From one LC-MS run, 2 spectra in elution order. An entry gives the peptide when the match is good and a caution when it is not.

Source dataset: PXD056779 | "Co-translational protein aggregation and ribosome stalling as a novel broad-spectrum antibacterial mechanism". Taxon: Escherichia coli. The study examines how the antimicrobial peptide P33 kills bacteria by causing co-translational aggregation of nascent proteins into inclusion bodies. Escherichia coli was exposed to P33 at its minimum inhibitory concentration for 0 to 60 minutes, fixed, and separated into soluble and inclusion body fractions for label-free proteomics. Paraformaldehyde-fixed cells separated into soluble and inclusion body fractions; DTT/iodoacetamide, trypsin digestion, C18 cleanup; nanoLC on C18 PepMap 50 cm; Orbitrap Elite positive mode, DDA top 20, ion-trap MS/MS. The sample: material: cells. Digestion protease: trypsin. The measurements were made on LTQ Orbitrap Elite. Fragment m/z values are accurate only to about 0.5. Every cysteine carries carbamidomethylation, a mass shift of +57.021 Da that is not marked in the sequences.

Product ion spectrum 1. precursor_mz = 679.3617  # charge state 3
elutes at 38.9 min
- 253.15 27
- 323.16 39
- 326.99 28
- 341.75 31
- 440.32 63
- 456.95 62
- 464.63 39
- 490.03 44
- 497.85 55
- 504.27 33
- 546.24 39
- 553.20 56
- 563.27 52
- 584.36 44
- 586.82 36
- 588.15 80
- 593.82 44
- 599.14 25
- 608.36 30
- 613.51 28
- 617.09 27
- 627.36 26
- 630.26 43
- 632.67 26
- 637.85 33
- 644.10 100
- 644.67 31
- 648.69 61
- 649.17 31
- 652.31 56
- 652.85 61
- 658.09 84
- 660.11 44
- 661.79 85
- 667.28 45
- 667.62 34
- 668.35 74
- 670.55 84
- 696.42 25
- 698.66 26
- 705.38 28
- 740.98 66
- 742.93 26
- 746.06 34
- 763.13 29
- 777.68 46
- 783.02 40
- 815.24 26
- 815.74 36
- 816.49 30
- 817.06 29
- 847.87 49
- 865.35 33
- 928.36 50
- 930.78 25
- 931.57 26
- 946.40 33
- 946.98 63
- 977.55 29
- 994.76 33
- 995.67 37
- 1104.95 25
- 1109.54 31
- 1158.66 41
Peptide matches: unknown

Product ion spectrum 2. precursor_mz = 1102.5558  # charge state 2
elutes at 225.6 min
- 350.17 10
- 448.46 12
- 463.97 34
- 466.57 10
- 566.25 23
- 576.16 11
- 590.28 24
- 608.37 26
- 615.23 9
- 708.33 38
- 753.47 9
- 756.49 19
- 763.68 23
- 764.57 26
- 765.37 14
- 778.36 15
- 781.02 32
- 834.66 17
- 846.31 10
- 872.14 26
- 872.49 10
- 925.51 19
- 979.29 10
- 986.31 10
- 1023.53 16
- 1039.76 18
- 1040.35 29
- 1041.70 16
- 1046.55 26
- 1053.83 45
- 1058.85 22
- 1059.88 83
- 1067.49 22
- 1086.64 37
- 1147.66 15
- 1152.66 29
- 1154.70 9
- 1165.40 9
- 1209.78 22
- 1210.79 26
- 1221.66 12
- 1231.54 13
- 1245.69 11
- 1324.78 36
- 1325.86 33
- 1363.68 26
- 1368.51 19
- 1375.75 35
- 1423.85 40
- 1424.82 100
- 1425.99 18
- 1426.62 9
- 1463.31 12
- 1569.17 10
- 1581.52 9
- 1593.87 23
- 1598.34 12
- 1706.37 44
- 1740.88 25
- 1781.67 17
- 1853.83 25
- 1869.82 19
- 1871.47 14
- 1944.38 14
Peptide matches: {"NSN(deam)FFGLVDGLNFAVQYLGK": "50%", "N(deam)SNFFGLVDGLNFAVQYLGK": "45%"}
The site of the modification is ambiguous.
Fragment matches for the leading candidate: {"b4": 463.97, "y5-H2O": 590.28, "y5": 608.37, "a7": 753.47, "y7": 778.36, "b7": 781.02, "y8": 925.51, "y9": 1039.76, "b11-H2O": 1147.66, "y10": 1152.66, "b11": 1165.40, "y11": 1209.78, "y12": 1324.78, "y12 13C": 1325.86, "y13": 1423.85, "b13": 1426.62, "y15": 1593.87, "y16": 1740.88, "b17-H2O": 1869.82}